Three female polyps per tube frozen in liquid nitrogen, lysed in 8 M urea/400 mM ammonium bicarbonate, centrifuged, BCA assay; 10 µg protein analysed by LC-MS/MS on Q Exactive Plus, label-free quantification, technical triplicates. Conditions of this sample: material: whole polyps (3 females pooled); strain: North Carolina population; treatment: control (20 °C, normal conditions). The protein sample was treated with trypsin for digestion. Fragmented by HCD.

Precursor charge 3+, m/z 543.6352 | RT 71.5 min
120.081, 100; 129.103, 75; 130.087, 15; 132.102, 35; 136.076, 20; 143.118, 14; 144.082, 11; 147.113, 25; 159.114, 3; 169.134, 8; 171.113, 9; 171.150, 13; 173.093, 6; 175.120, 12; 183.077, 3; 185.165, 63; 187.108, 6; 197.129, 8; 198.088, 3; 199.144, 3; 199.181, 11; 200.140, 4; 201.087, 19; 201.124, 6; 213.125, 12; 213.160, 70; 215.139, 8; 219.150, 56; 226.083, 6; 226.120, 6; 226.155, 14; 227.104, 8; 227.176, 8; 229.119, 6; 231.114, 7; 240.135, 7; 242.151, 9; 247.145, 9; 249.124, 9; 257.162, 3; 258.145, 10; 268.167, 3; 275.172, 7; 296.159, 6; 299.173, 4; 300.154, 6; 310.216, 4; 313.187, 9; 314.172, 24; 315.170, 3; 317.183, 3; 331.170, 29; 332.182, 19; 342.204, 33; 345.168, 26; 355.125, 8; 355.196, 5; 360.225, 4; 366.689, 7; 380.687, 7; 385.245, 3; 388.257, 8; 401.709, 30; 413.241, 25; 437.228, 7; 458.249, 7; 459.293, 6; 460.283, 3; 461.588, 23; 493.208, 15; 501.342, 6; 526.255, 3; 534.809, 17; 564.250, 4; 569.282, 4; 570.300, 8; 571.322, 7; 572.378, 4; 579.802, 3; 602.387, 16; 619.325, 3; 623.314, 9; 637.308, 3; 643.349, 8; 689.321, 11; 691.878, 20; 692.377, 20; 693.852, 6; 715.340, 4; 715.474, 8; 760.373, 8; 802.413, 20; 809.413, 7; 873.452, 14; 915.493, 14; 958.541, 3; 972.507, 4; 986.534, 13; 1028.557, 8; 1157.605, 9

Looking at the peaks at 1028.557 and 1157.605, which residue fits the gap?
gap=129.048; residue=glutamate (E); residue mass=129.043

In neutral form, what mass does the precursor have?
First m/z − 1.00728, then × 3: 1627.884 Da.

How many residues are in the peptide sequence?
Residues: 14.

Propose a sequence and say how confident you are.
FVPKEFGDHLVNVK
Certainty: 0.99

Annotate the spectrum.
{"120.081": "immonium F", "129.103": "y(1)-H2O+", "130.087": "y(1)-NH3+", "147.113": "y(1)+", "219.150": "a(2)+", "247.145": "b(2)+", "313.187": "int VNV", "355.196": "int PKE", "360.225": "y(3)+", "459.293": "y(4)+", "461.588": "y(12)+++", "570.300": "y(10)-H2O++", "572.378": "y(5)+", "643.349": "y(11)++", "691.878": "y(12)++", "692.377": "y(12)++ isotope", "1028.557": "y(9)+", "1157.605": "y(10)+"}